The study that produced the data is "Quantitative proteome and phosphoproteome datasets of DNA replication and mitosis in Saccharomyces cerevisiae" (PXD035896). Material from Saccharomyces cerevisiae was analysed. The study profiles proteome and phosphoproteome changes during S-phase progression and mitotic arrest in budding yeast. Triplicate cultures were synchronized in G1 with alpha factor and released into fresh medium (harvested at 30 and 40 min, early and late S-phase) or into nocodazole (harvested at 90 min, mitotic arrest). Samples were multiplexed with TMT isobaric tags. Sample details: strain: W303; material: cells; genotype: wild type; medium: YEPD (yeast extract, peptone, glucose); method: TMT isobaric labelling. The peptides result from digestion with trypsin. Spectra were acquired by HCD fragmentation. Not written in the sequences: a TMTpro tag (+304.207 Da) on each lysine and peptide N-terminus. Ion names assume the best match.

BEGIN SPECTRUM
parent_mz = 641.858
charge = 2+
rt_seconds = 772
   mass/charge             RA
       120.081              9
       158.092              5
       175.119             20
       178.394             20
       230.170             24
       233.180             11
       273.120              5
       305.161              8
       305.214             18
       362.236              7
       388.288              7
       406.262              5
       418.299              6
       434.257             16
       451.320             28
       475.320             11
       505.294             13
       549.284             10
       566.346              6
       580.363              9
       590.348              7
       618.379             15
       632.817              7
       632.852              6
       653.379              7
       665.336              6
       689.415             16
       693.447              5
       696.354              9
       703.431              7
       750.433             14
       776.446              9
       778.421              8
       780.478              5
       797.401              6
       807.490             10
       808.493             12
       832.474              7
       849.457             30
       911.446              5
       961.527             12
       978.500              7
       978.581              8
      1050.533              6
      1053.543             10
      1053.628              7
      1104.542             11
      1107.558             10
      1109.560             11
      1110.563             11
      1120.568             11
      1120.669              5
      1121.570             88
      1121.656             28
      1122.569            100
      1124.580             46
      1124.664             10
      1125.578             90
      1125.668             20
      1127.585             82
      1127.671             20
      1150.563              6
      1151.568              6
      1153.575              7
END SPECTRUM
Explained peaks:
175.12	y1 +R
665.34	y6
778.42	y7 +L
849.46	y8 +A
434.26	b1 +E
505.29	b2 +A
618.38	b3 +L
689.42	b4 +A
776.45	b5 +S
961.53	b7 +GQ
158.09	y1-NH3
305.16	y2-NH3
406.26	a1
632.85	precursor-H2O++
120.08	immonium F
305.21	cleaved tag
Ranked matches:
1. EALASGQFR | very high
Molecular formula: C50[13C]7H92N14[15N]2O17; Bond coverage: 7 of 8; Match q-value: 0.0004; Precursor neutral mass: 1281.701 Da